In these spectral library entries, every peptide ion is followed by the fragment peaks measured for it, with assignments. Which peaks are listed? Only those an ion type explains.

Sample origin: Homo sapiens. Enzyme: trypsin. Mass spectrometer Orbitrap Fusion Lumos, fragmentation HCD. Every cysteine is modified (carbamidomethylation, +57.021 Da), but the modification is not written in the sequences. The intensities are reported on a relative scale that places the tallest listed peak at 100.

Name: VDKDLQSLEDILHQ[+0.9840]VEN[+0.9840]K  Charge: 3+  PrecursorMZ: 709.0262
187.107	23	a2
201.123	38	SL internal
215.102	21	b2
244.129	35	y2-18
262.139	80	y2
378.679	45	y6^2+
435.221	36	y7^2+
458.224	44	b4
490.249	27	y4
491.763	30	y8^2+
571.307	35	b5
619.292	38	y5
637.661	99	y16^3+
676.004	68	y17^3+
699.363	33	b6
703.024	22	p-18^3+
713.856	23	y12^2+
714.358	39	y12^2+ 13C
756.352	100	y6
769.375	48	b7-17
777.883	23	y13^2+
778.386	29	y13^2+ 13C
818.409	20	b14^2+
834.428	42	y14^2+
869.437	61	y7
891.941	73	y15^2+
932.466	19	b16^2+
932.971	36	b16^2+ 13C
955.986	39	y16^2+
982.516	22	y8
1013.501	20	y17^2+
1014.000	28	y17^2+ 13C
1079.544	19	y9-18
1097.545	42	y9
1143.550	54	b10
1226.587	46	y10
1256.639	29	b11
1426.693	21	y12
Estimated confidence: 0.99